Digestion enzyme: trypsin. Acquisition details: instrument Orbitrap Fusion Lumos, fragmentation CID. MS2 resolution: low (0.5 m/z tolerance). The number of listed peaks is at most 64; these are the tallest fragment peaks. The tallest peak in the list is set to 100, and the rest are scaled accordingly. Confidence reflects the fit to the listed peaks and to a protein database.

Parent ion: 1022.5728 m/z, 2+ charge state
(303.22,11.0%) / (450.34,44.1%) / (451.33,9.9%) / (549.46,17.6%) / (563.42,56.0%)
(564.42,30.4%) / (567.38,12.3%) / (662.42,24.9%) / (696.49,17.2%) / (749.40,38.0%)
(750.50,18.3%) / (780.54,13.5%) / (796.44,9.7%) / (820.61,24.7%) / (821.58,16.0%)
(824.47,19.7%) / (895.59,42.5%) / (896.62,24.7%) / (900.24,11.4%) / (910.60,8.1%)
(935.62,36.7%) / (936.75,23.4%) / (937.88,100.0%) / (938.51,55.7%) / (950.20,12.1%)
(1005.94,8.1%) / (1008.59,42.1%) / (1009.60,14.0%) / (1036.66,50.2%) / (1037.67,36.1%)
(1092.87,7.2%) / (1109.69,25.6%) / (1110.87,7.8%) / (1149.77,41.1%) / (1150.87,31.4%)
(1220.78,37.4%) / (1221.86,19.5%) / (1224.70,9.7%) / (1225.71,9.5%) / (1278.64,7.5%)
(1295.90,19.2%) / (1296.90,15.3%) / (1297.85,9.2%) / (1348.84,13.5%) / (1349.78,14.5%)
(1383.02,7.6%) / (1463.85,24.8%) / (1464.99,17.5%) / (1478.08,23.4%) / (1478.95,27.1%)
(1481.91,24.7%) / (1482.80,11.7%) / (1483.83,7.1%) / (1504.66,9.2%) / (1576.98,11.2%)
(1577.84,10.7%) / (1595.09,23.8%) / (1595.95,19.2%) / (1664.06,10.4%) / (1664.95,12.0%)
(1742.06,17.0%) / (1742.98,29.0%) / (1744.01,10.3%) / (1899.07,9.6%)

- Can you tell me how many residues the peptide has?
  20 amino acid residues.

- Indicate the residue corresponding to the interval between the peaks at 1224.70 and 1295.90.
  Delta = 71.20; match: alanine (A) (residue mass 71.04).

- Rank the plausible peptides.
  - AVPLSVEQALTDASVLFGVK (confidence 0.99)

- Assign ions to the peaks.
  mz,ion
303.22,y3
450.34,y4
563.42,y5
662.42,y6
749.40,y7
820.61,y8
935.62,y9
1036.66,y10
1149.77,y11
1220.78,y12
1348.84,y13
1576.98,y15
1664.06,y16
937.88,y18(2+)
567.38,b6
696.49,b7
824.47,b8
895.59,b9
1008.59,b10
1109.69,b11
1224.70,b12
1295.90,b13
1383.02,b14
1481.91,b15
1595.09,b16
1742.06,b17
549.46,b6-H2O
1092.87,b11-NH3
1278.64,b13-NH3
1463.85,b15-H2O
451.33,y4 13C
750.50,y7 13C
821.58,y8 13C
896.62,b9 13C
936.75,y9 13C
1009.60,b10 13C
1037.67,y10 13C
1110.87,b11 13C
1150.87,y11 13C
1221.86,y12 13C
1296.90,b13 13C
1464.99,b15-H2O 13C
1482.80,b15 13C
1577.84,y15 13C
1595.95,b16 13C
1664.95,y16 13C

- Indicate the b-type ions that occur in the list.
  b6, b7, b8, b9, b10, b11, b12, b13, b14, b15, b16 and b17.

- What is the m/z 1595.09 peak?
  m/z 1595.09, ion b16, the first 16 residues (AVPLSVEQALTDASVL), charge 1+.

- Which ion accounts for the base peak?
  The ion y18(2+) gives the peak at m/z 937.88; it corresponds to the last 18 residues (PLSVEQALTDASVLFGVK), charge 2+.

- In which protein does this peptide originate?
  Protoporphyrinogen oxidase (H641_05350, U1GIZ4), residues 405 to 424; the same sequence is also encoded elsewhere (other genes: 1).